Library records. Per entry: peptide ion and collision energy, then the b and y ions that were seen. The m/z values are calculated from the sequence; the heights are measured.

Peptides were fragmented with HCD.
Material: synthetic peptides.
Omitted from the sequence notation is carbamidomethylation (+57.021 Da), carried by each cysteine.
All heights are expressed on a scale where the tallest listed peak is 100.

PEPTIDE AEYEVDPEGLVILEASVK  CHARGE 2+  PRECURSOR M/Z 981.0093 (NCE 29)
  147.113 ... 4% (y1)
  201.087 ... 37% (b2)
  246.181 ... 2% (y2)
  333.213 ... 8% (y3)
  364.150 ... 41% (b3)
  404.250 ... 13% (y4)
  493.193 ... 61% (b4)
  533.293 ... 14% (y5)
  592.261 ... 13% (b5)
  627.869 ... 12% (y12^2+)
  646.377 ... 20% (y6)
  685.382 ... 2% (y13^2+)
  707.288 ... 11% (b6)
  759.461 ... 18% (y7)
  858.529 ... 14% (y8)
  880.969 ... 2% (y16^2+)
  933.384 ... 1% (b8)
  971.614 ... 3% (y9)
  990.405 ... 1% (b9)
  1028.635 ... 16% (y10)
  1103.489 ... 2% (b10)
  1157.678 ... 6% (y11)
  1202.558 ... 1% (b11)
  1254.730 ... 100% (y12)
  1369.757 ... 54% (y13)
  1468.826 ... 17% (y14)
  1597.868 ... 5% (y15)

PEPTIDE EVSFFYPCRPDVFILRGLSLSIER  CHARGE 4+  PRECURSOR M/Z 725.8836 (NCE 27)
  175.119 ... 3% (y1)
  229.118 ... 12% (b2)
  316.150 ... 3% (b3)
  624.367 ... 1% (y16^3+)
  677.710 ... 3% (y17^3+)
  704.394 ... 1% (y6)
  710.061 ... 96% (y18^3+)
  751.956 ... 4% (y13^2+)
  764.416 ... 71% (y19^3+)
  813.439 ... 78% (y20^3+)
  857.996 ... 6% (y15^2+)
  862.461 ... 19% (y21^3+)
  891.472 ... 100% (y22^3+)
  924.495 ... 1% (y23^3+)

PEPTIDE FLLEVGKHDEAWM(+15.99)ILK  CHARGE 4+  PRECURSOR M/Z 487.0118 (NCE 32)
  147.113 ... 72% (y1)
  187.144 ... 1% (y3^2+)
  260.197 ... 67% (y2)
  260.662 ... 2% (y4^2+)
  261.160 ... 100% (b2)
  353.701 ... 9% (y5^2+)
  373.281 ... 46% (y3)
  374.244 ... 9% (b3)
  390.205 ... 17% (b10^3+)
  475.910 ... 5% (b12^3+)
  481.587 ... 7% (y12^3+)
  503.286 ... 13% (b4)
  520.316 ... 53% (y4)
  524.601 ... 2% (y13^3+)
  524.922 ... 3% (b13^3+)
  562.296 ... 35% (y14^3+)
  579.784 ... 31% (y9^2+)
  584.803 ... 13% (b10^2+)
  599.990 ... 11% (y15^3+)
  620.322 ... 16% (b11^2+)
  643.832 ... 9% (y10^2+)
  659.376 ... 1% (b6)
  672.342 ... 52% (y11^2+)
  706.396 ... 34% (y5)
  721.877 ... 99% (y12^2+)
  786.398 ... 69% (y13^2+)
  842.940 ... 24% (y14^2+)
  906.475 ... 11% (y7)
  1021.502 ... 16% (y8)
  1158.561 ... 14% (y9)
  1239.637 ... 3% (b11)
  1343.678 ... 2% (y11)

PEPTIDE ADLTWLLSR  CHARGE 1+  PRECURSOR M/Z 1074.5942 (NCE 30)
  175.119 ... 17% (y1)
  262.151 ... 5% (y2)
  375.235 ... 4% (y3)
  401.203 ... 13% (b4)
  488.319 ... 4% (y4)
  587.282 ... 10% (b5)
  674.398 ... 5% (y5)
  700.366 ... 10% (b6)
  888.530 ... 100% (y7)

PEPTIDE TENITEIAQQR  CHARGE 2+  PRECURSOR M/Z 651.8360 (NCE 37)
  175.119 ... 14% (y1)
  231.098 ... 52% (b2)
  303.178 ... 7% (y2)
  345.140 ... 37% (b3)
  431.236 ... 9% (y3)
  458.225 ... 5% (b4)
  502.273 ... 34% (y4)
  615.357 ... 31% (y5)
  744.400 ... 33% (y6)
  845.448 ... 100% (y7)
  958.532 ... 18% (y8)
  1072.575 ... 26% (y9)

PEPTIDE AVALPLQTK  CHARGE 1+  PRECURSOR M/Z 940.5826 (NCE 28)
  171.113 ... 3% (b2)
  242.150 ... 17% (b3)
  355.234 ... 7% (b4)
  376.219 ... 8% (y3)
  452.287 ... 5% (b5)
  489.303 ... 2% (y4)
  565.371 ... 4% (b6)
  586.356 ... 100% (y5)
  693.429 ... 6% (b7)
  699.440 ... 12% (y6)
  770.477 ... 12% (y7)
  794.477 ... 4% (b8)

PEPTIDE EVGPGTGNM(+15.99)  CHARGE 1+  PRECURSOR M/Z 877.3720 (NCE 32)
  166.053 ... 15% (y1)
  280.096 ... 21% (y2)
  337.118 ... 15% (y3)
  438.165 ... 19% (y4)
  495.187 ... 5% (y5)
  541.262 ... 6% (b6)
  592.240 ... 81% (y6)
  649.261 ... 100% (y7)

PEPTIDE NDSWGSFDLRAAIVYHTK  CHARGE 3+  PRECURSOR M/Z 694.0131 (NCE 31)
  147.113 ... 7% (y1)
  230.077 ... 58% (b2)
  248.160 ... 14% (y2)
  317.109 ... 17% (b3)
  385.219 ... 13% (y3)
  529.809 ... 1% (y9^2+)
  548.283 ... 11% (y4)
  586.351 ... 33% (y10^2+)
  643.864 ... 4% (y11^2+)
  647.351 ... 6% (y5)
  717.399 ... 10% (y12^2+)
  760.435 ... 5% (y6)
  760.915 ... 18% (y13^2+)
  789.425 ... 100% (y14^2+)
  882.465 ... 42% (y15^2+)
  902.509 ... 3% (y8)
  925.981 ... 40% (y16^2+)
  983.495 ... 7% (y17^2+)

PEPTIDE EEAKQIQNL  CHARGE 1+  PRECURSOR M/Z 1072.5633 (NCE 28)
  458.225 ... 22% (b4)
  586.283 ... 77% (b5)
  615.346 ... 34% (y5)
  699.367 ... 100% (b6)
  827.426 ... 45% (b7)
  941.469 ... 25% (b8)

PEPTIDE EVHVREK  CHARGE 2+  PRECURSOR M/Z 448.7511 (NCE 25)
  147.113 ... 24% (y1)
  229.118 ... 5% (b2)
  276.155 ... 2% (y2)
  334.696 ... 100% (y5^2+)
  366.177 ... 18% (b3)
  375.698 ... 22% (b6^2+)
  384.230 ... 24% (y6^2+)
  432.257 ... 20% (y3)
  465.246 ... 3% (b4)
  531.325 ... 32% (y4)
  668.384 ... 29% (y5)
  750.389 ... 11% (b6)

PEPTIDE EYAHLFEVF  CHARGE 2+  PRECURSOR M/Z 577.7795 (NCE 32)
  166.086 ... 100% (y1)
  265.155 ... 14% (y2)
  501.209 ... 29% (b4)
  614.293 ... 33% (b5)
  761.362 ... 25% (b6)
  890.404 ... 70% (b7)
  989.473 ... 13% (b8)

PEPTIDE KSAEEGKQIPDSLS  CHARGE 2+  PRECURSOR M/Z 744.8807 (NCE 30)
  216.134 ... 7% (b2)
  219.134 ... 5% (y2)
  416.214 ... 10% (b4)
  486.261 ... 5% (b9^2+)
  518.246 ... 93% (y5)
  545.257 ... 10% (b5)
  592.301 ... 19% (b11^2+)
  602.278 ... 7% (b6)
  631.330 ... 12% (y6)
  635.817 ... 40% (b12^2+)
  692.359 ... 48% (b13^2+)
  730.373 ... 12% (b7)
  858.432 ... 17% (b8)
  944.505 ... 12% (y9)
  971.516 ... 100% (b9)
  1073.547 ... 7% (y10)
  1273.627 ... 5% (y12)
  1360.659 ... 19% (y13)